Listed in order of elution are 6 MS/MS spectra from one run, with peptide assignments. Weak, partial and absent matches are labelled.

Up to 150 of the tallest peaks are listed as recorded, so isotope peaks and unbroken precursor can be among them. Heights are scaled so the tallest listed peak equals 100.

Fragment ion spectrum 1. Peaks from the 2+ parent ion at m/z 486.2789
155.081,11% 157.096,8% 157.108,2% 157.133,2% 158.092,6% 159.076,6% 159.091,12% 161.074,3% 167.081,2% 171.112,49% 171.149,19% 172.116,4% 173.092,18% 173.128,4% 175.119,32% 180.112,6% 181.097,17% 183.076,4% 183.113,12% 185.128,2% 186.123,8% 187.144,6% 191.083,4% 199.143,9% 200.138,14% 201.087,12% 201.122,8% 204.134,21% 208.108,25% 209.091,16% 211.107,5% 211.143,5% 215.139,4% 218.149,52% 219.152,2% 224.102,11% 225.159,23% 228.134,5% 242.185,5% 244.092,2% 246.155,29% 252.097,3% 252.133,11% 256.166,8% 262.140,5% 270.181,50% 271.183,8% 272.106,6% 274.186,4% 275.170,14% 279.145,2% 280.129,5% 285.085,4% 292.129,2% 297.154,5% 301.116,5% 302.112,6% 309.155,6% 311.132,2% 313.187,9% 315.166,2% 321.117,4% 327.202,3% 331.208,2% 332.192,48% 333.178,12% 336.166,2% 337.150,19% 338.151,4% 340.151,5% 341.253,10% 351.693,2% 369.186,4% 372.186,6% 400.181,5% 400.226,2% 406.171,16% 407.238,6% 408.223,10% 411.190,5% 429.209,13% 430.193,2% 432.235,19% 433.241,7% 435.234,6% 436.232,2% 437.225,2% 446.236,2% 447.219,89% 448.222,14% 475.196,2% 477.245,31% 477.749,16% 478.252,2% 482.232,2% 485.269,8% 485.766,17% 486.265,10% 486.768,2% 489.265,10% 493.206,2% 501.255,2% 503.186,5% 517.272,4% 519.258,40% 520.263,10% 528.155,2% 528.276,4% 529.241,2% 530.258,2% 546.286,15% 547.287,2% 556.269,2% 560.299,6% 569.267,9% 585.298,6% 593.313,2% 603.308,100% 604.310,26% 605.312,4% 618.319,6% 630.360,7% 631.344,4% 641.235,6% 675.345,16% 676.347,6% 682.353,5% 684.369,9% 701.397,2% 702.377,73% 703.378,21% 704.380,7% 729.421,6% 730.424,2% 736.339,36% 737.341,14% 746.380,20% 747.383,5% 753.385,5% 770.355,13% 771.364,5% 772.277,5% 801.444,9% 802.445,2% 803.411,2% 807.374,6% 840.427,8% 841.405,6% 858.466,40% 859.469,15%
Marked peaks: 204.134 -> y2, 275.170 -> y3, 332.192 -> y4, 447.219 -> y5, 546.286 -> y6, 603.308 -> y7, 702.377 -> y8, 351.693 -> y8++, 801.444 -> y9, 858.466 -> y10, 171.112 -> b2, 270.181 -> b3, 186.123 -> y2-H2O, 315.166 -> y4-NH3, 430.193 -> y5-NH3, 242.185 -> a3, 244.092 -> int(N[+0.9840]GA), 256.166 -> int(GVV), 301.116 -> int(N[+0.9840]GAG), 313.187 -> int(GVVG), 172.116 -> b2 13C, 271.183 -> b3 13C, 448.222 -> y5 13C, 547.287 -> y6 13C, 604.310 -> y7 13C, 605.312 -> y7 13C2, 703.378 -> y8 13C, 704.380 -> y8 13C2, 802.445 -> y9 13C, 859.469 -> y10 13C
Putative peptide: IGVVGVN[+0.9840]GAGK (confidence 99%)
Elemental formula: C42H74N12O14
Monoisotopic mass: 970.5447 Da
Measured neutral mass: 970.543 Da

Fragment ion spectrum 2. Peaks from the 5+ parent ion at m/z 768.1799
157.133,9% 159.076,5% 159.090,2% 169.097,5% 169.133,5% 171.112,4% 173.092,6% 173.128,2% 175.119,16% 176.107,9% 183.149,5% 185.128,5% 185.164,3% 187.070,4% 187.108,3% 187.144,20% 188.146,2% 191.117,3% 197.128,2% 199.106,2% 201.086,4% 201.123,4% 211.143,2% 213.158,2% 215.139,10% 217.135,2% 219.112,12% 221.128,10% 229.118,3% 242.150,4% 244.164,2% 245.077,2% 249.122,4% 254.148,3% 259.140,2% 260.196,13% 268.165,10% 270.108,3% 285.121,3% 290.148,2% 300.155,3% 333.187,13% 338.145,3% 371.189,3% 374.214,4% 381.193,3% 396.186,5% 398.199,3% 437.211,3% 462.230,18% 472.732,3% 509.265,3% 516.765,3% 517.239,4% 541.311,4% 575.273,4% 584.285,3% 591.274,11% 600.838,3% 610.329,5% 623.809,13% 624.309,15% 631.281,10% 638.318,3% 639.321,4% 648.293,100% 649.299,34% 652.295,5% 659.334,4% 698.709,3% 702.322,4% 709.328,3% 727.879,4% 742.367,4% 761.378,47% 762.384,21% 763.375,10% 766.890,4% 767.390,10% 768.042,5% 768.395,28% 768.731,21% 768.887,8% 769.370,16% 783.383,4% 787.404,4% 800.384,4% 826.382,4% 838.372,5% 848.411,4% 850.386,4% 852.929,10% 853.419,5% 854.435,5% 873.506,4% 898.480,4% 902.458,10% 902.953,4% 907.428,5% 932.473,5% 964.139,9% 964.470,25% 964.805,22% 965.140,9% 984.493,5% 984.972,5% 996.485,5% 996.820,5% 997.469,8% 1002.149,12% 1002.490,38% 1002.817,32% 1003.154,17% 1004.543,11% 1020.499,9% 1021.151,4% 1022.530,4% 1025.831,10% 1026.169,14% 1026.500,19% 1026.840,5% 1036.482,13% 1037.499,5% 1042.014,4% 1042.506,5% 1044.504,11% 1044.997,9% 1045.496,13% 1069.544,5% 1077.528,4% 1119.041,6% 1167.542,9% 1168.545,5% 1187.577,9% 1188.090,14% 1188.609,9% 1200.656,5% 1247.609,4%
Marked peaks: 175.119 -> y1, 333.187 -> y3, 462.230 -> y4, 591.274 -> y5, 648.293 -> y6, 761.378 -> y7, 381.193 -> y7++, 800.384 -> y15++, 173.092 -> b2, 638.318 -> b6, 1167.542 -> b11, 1187.577 -> b22++, 964.139 -> b27+++, 1002.149 -> b28+++, 1025.831 -> b29+++, 259.140 -> y2-NH3, 268.165 -> b3-H2O, 848.411 -> b8-H2O, 1020.499 -> b10-H2O, 575.273 -> b11-H2O++, 984.972 -> b19-H2O++, 610.329 -> a6, 242.150 -> int(ALG), 300.155 -> int(ALD), 371.189 -> int(ELQ), 517.239 -> int(PFSAN), 631.281 -> int(PFSANN), 639.321 -> b6 13C, 649.299 -> y6 13C, 762.384 -> y7 13C, 964.470 -> b27+++ 13C, 964.805 -> b27+++ 13C2, 965.140 -> b27+++ 13C3, 1002.490 -> b28+++ 13C, 1002.817 -> b28+++ 13C2, 1003.154 -> b28+++ 13C3, 1026.169 -> b29+++ 13C, 1026.500 -> b29+++ 13C2, 1026.840 -> b29+++ 13C3, 1168.545 -> b11 13C
Putative peptide: ATITNHMPTAELQALDAAHHLHPFSANNALGEEGTR at M+1 (confidence 90%)
Elemental formula: C164H255N51O54S
Monoisotopic mass: 3834.8496 Da
Measured neutral mass: 3835.863 Da (M+1 peak)

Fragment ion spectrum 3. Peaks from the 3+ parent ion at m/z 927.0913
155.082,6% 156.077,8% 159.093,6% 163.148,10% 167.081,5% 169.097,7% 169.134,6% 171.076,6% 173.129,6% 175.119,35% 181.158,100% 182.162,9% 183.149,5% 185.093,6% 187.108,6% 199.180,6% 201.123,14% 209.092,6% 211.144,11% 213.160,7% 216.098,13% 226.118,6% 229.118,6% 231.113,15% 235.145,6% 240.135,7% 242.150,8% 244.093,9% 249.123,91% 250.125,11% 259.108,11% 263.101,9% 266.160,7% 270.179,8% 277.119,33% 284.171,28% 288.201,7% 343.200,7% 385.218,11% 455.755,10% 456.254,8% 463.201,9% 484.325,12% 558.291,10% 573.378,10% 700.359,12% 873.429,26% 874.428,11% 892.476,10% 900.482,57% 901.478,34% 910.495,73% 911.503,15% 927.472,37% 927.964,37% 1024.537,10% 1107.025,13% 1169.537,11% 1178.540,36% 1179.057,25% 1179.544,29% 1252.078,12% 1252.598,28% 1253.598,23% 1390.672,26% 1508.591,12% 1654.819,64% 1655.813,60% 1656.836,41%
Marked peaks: 284.171 -> y2, 385.218 -> y3, 700.359 -> y6, 910.495 -> y8, 455.755 -> y8++, 1024.537 -> y9, 1178.540 -> y21++, 1252.078 -> y22++, 277.119 -> b2, 266.160 -> y2-H2O, 892.476 -> y8-H2O, 1169.537 -> y21-H2O++, 259.108 -> b2-H2O, 463.201 -> b4-H2O, 249.123 -> a2, 250.125 -> a2 13C, 456.254 -> y8++ 13C, 911.503 -> y8 13C
Putative peptide: EFFGSSQLSQFMDQTNPLSEVTHK, carrying a sodium ion in place of a proton (+21.982 Da) at an undetermined site (confidence 40%)
Measured neutral mass: 2778.252 Da

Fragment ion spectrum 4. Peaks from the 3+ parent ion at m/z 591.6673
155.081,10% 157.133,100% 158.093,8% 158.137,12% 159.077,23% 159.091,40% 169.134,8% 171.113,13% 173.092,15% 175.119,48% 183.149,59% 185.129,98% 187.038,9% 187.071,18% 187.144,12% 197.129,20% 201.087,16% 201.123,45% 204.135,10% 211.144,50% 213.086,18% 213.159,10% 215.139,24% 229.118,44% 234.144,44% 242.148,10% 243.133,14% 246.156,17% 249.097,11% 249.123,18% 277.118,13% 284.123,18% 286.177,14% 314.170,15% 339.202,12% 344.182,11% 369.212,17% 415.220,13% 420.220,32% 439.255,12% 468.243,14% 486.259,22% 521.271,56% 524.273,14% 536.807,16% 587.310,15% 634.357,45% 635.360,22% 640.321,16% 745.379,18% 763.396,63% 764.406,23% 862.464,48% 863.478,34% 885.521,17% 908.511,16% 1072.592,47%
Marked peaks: 234.144 -> y2, 420.220 -> y3, 521.271 -> y4, 634.357 -> y5, 763.396 -> y6, 862.464 -> y7, 1072.592 -> y9, 536.807 -> y9++, 185.129 -> b2, 314.170 -> b3, 415.220 -> b4, 486.259 -> b5, 745.379 -> y6-H2O, 468.243 -> b5-H2O, 157.133 -> a2, 286.177 -> a3, 155.081 -> int(TA-H2O), 173.092 -> int(TA), 183.149 -> int(PL-CO), 187.144 -> int(IT-CO), 197.129 -> int(IT-H2O), 201.123 -> int(VE-CO), 211.144 -> int(PL), 213.159 -> int(LV), 215.139 -> int(IT), 229.118 -> int(VE), 243.133 -> int(LE), 344.182 -> int(LET), 439.255 -> int(PLVE), 159.091 -> W immonium, 158.137 -> a2 13C, 635.360 -> y5 13C, 764.406 -> y6 13C
Putative peptide: ALETAITPLVELTWSK at M+1 (confidence 99%)
Elemental formula: C82H134N18O25
Monoisotopic mass: 1770.9768 Da
Measured neutral mass: 1771.980 Da (M+1 peak)

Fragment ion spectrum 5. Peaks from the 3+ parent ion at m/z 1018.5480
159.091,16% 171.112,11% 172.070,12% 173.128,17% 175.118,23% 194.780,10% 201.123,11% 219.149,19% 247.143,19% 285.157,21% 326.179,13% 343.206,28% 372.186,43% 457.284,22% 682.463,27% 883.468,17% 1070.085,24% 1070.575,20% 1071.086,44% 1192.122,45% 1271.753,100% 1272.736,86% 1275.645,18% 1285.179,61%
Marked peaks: 175.118 -> y1, 343.206 -> y3, 682.463 -> y6, 1271.753 -> y11, 883.468 -> y16++, 1070.085 -> y19++, 201.123 -> b2, 372.186 -> b4, 326.179 -> y3-NH3, 173.128 -> a2, 171.112 -> int(GI), 172.070 -> int(NG), 285.157 -> int(LNG), 159.091 -> W immonium
Putative peptide: SLNGIWATAPYLHNGSVPTLYDLLLPAR at M+1 (confidence 75%); alternatively SLNGIWATAPYLHN[+0.9840]GSVPTLYDLLLPAR (confidence 15%)
Measured neutral mass: 3052.622 Da (M+1 peak)

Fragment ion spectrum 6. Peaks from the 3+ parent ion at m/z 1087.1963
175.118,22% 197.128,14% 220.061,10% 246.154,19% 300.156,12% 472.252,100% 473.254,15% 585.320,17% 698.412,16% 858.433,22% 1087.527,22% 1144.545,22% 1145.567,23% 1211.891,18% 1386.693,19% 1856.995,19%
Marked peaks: 175.118 -> y1, 246.154 -> y2, 472.252 -> y4, 858.433 -> y8, 1144.545 -> y11, 1386.693 -> y13, 300.156 -> b3, 585.320 -> b6, 698.412 -> b7, 473.254 -> y4 13C
Putative peptide: ADLLTAIADEIDAC[+57.0215]GGAITEIGTQESGLPEAR at M+2 (confidence 90%)
Elemental formula: C136H225N37O53S
Monoisotopic mass: 3256.5769 Da
Measured neutral mass: 3258.567 Da (M+2 peak)

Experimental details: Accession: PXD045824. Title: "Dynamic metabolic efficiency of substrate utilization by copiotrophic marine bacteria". Species listed for the study: Alteromonas macleodii and Ruegeria pomeroyi DSS-3. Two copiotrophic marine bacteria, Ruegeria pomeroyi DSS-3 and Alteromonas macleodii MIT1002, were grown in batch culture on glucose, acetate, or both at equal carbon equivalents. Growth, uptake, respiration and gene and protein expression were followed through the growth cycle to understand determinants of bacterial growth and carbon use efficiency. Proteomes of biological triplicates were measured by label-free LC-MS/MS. Experimental condition: strain: DSS-3; material: cells; medium: acetate. Cleaved with trypsin. The mass spectrometer was Orbitrap Fusion.